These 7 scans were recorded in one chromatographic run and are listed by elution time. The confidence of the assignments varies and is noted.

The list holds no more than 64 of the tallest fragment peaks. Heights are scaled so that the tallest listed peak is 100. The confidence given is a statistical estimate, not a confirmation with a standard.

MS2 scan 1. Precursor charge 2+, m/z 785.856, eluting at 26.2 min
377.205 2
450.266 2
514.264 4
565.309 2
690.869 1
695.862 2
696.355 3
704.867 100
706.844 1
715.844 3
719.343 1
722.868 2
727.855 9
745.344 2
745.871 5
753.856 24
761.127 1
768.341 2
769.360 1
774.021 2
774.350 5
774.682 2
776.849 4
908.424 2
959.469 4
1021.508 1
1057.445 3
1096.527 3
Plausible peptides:
1. (tmt)-M(ox)HPNNS(ph)INYR	90%
Calculated monoisotopic mass: 1569.6962 Da
Bond coverage: 3 of 9
Source protein: RNA-binding protein, putative (PF3D7_0605100, C6KSP9)
Protein's organism: Plasmodium falciparum
Measured neutral mass: 1569.697 Da
Peak assignments:
753.856	precursor-CH4SO++
959.469	y8-H3PO4+
776.849	precursor-H2O++
514.264	b2+
1057.445	y8+
1096.527	y9-H3PO4+
565.309	y4+
908.424	b6-H3PO4+
450.266	b2-CH4SO+
377.205	b1+
1021.508	b7-H3PO4+

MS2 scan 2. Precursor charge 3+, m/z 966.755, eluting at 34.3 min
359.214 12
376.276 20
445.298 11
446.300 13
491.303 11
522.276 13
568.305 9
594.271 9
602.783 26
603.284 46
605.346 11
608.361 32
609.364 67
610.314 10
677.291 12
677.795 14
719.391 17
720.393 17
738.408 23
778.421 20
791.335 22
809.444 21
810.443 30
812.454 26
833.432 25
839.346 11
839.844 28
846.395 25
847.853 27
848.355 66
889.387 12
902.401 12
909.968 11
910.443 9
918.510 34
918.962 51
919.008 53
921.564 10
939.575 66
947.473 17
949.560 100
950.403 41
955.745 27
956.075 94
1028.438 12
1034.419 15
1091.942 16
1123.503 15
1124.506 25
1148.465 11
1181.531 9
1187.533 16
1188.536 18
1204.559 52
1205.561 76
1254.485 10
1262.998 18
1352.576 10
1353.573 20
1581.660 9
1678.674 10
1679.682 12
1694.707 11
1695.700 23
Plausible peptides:
1. (tmt)-SNHYDNYGGDNNNPC(cam)NNNNDK(tmt)	99%
Calculated monoisotopic mass: 2897.2425 Da
Bond coverage: 11 of 20
Source protein: 1-deoxy-D-xylulose-5-phosphate synthase (PF3D7_1337200, Q8IDW0)
Protein's organism: Plasmodium falciparum
Measured neutral mass: 2897.243 Da
Peak assignments:
1205.561	y8+ iso1
1204.559	y8+
847.853	b13++
602.783	y8++
833.432	y5+
846.395	b5+
376.276	y1+
1188.536	y8-NH3+ iso1
719.391	y4+
947.473	y6+
1187.533	y8-NH3+
1123.503	b7+
1694.707	b13+
839.346	b13-NH3++
491.303	y2+
605.346	y3+
1352.576	b10+
568.305	b3+
594.271	y8-NH3++

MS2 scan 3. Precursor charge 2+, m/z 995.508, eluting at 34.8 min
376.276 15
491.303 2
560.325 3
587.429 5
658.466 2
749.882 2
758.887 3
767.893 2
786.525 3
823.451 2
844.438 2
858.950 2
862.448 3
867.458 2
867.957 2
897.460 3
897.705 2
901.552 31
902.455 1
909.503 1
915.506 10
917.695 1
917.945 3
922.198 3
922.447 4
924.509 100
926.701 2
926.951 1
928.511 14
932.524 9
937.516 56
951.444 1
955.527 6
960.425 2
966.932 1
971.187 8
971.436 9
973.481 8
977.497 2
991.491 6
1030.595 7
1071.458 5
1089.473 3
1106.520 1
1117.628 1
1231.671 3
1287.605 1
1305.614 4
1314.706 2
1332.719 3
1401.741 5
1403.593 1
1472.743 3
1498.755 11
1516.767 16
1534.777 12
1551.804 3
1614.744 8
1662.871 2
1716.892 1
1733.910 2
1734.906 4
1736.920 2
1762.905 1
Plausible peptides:
1. (tmt)-K(tmt)AQDESNTS(ph)DK(tmt)	98%
Calculated monoisotopic mass: 1989.0025 Da
Bond coverage: 10 of 10
Source protein: CCAAT-box DNA binding protein subunit B (PF3D7_0618000, C6KT20)
Protein's organism: Plasmodium falciparum
Measured neutral mass: 1989.001 Da
Peak assignments:
901.552	b4+
1516.767	b10-H3PO4+
376.276	y1+
1614.744	b10+
1030.595	b5+
991.491	y7-H3PO4+
587.429	b1+
1071.458	y7-H2O+
1401.741	b9-H3PO4+
1305.614	y10-H3PO4+
1231.671	b7+
1332.719	b8+
758.887	b10-H3PO4++
786.525	b3+
862.448	y6-H3PO4+
560.325	y3-H3PO4+
1089.473	y7+
491.303	y2+
960.425	y6+
658.466	b2+
1314.706	b8-H2O+
1106.520	y8-H3PO4+
1403.593	y10+
1117.628	b6+

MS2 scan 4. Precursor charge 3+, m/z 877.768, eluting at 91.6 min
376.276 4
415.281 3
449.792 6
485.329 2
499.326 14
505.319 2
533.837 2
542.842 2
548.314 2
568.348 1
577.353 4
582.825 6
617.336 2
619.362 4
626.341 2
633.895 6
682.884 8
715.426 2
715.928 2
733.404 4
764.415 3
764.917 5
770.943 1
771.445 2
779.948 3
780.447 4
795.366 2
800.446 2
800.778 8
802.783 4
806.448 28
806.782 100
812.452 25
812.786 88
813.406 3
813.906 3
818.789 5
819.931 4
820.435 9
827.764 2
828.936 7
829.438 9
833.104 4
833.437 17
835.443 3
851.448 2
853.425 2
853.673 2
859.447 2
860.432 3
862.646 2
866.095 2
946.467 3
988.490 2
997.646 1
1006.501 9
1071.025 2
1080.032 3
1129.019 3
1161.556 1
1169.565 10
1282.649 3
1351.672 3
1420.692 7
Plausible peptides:
1. (tmt)-EK(tmt)LS(ph)VSS(ph)IYEGSNNEK(tmt)	50%
2. (tmt)-EK(tmt)LS(ph)VS(ph)SIYEGSNNEK(tmt)	45%
The doubt is over which residue is modified.
Source protein: Polyadenylate-binding protein-interacting protein 1, putative (PF3D7_1107300, Q8IIS9)
Protein's organism: Plasmodium falciparum
Measured neutral mass: 2630.282 Da
Peak assignments (top candidate):
499.326	b5-H3PO4++
1169.565	y8+
820.435	y5+
829.438	b10-H3PO4++ iso1
1006.501	y7+
682.884	b8-H3PO4++
828.936	b10-H3PO4++
449.792	b4-H3PO4++
582.825	b6-H2O++
764.917	b9-H3PO4++ iso1
376.276	y1+
619.362	y3+
733.404	y4+
813.906	b9++ iso1
860.432	y6-NH3+
1282.649	y9+
1351.672	y10-H3PO4+
813.406	b9++
764.415	b9-H3PO4++
415.281	b3++
626.341	b7-H3PO4++
505.319	y2+
859.447	y6-H2O+
542.842	b6-H3PO4++
548.314	b5++
988.490	y7-H2O+
997.646	b5-H3PO4+

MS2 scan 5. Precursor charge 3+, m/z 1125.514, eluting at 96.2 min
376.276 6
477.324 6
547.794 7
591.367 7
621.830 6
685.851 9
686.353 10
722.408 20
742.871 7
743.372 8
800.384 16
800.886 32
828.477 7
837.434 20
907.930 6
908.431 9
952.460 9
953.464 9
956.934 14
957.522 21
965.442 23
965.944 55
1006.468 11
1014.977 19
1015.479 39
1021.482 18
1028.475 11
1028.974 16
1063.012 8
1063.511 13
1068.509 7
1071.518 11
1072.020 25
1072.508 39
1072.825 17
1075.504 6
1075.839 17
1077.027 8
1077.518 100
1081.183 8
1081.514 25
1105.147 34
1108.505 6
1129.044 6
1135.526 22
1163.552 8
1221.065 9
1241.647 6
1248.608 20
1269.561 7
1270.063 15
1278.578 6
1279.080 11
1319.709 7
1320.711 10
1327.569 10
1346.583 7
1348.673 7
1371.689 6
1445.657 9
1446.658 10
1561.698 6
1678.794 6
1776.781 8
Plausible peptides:
1. (tmt)-GISLNNEHFENDTNDVLNS(ph)DDMNTK(tmt)	99%
Calculated monoisotopic mass: 3373.5175 Da
Bond coverage: 17 of 24
Source protein: DNA2/NAM7 helicase, putative (PF3D7_1010200, Q8IJU3)
Protein's organism: Plasmodium falciparum
Measured neutral mass: 3373.520 Da
Peak assignments:
1015.479	b16++ iso1
1072.020	b17++ iso1
965.442	b15++
1135.526	y8-H3PO4+
957.522	b7+
837.434	y5+
722.408	y4+
1248.608	y9-H3PO4+
1014.977	b16++
1021.482	y7-H3PO4+
800.384	b12++
1270.063	b20++ iso1
956.934	b15-NH3++
1063.511	b17-NH3++ iso1
1006.468	b16-NH3++
1071.518	b17++
686.353	b10++ iso1
1446.658	y10+ iso1
1445.657	y10+
908.431	b14++ iso1
685.851	b10++
953.464	y6+ iso1
952.460	y6+
743.372	b11++ iso1
1063.012	b17-NH3++
828.477	b6+
1346.583	y9+
742.871	b11++
1269.561	b20++
547.794	b8++
591.367	y3+
907.930	b14++
477.324	y2+
1241.647	b9+
376.276	y1+

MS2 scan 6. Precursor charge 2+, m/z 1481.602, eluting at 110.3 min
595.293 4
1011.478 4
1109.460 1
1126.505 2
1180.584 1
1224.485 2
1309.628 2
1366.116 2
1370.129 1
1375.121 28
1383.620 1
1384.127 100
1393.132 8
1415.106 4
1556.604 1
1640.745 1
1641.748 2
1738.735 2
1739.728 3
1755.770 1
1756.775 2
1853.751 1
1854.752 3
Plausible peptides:
1. (tmt)-SYDSHTFIES(ph)FDDYS(ph)C(cam)NEK(tmt)	90%
Calculated monoisotopic mass: 2961.1859 Da
Bond coverage: 5 of 18
Source protein: Sodium/hydrogen exchanger (PF3D7_1303500, Q8IET0)
Protein's organism: Plasmodium falciparum
Measured neutral mass: 2961.189 Da
Peak assignments:
1011.478	y6-H3PO4+
595.293	b3+
1739.728	b12+ iso1
1854.752	b13+ iso1
1126.505	y7-H3PO4+
1309.628	b9+
1224.485	y7+
1738.735	b12+
1641.748	b12-H3PO4+ iso1
1853.751	b13+
1180.584	b8+
1640.745	b12-H3PO4+
1109.460	y6+
1755.770	b13-H3PO4+

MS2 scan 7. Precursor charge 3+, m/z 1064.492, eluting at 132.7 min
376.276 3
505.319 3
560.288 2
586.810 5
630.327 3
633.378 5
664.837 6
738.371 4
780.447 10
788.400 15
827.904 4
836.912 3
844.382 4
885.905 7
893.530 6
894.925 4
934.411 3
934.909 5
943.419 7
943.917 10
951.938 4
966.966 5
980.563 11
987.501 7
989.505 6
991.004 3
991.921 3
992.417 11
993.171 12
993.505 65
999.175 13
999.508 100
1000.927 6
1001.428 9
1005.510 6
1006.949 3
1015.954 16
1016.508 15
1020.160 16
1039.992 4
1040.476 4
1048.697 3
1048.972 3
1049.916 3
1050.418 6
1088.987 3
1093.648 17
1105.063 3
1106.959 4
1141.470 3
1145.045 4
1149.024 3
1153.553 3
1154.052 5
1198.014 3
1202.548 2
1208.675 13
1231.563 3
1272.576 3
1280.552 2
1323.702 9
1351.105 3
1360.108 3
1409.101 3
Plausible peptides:
1. (tmt)-NSELDIDRSS(ph)FNT(ph)DDLSLFQEK(tmt)	85%
2. (tmt)-NSELDIDRS(ph)SFNT(ph)DDLSLFQEK(tmt)	15%
The doubt is over which residue is modified.
Calculated monoisotopic mass: 3190.4514 Da
Bond coverage: 15 of 21
Source protein: Uncharacterized protein (PF3D7_1464500, Q8IKJ2)
Protein's organism: Plasmodium falciparum
Measured neutral mass: 3190.454 Da
Peak assignments (top candidate):
1093.648	y7+
788.400	b5+
1016.508	b7+
1208.675	y8+
980.563	y6+
943.917	b14-H3PO4++ iso1
780.447	y4+
1001.428	y14-H2O++
1323.702	y9+
943.419	b14-H3PO4++
885.905	b13-H3PO4++
1050.418	b15++ iso1
1000.927	b15-H3PO4++
664.837	b10-H3PO4++
893.530	y5+
586.810	b8++
1154.052	y17-H3PO4++ iso1
633.378	y3+
738.371	b11-H3PO4++
844.382	b12++
1198.014	b18-NH3++
376.276	y1+
1049.916	b15++
505.319	y2+
1141.470	b17-NH3++
1153.553	y17-H3PO4++
630.327	b9++
1202.548	y17++
560.288	b3+

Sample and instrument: Organism of origin: Plasmodium falciparum 3D7. Sample details: strain: 3D7 DiCre PP7-HA:loxP; material: schizonts (saponin-lysed parasite pellet); medium: RPMI 1640 with Albumax II in human erythrocytes; extract: SMOAC phosphopeptide enrichment, basic reversed-phase fractionation; tmt channels: vehicle (DMSO) vs rapamycin-induced PP7 disruption, 5 each; fraction: fraction 4. Digestion enzyme: trypsin. Fragment spectra were generated by CID and measured on Orbitrap Eclipse.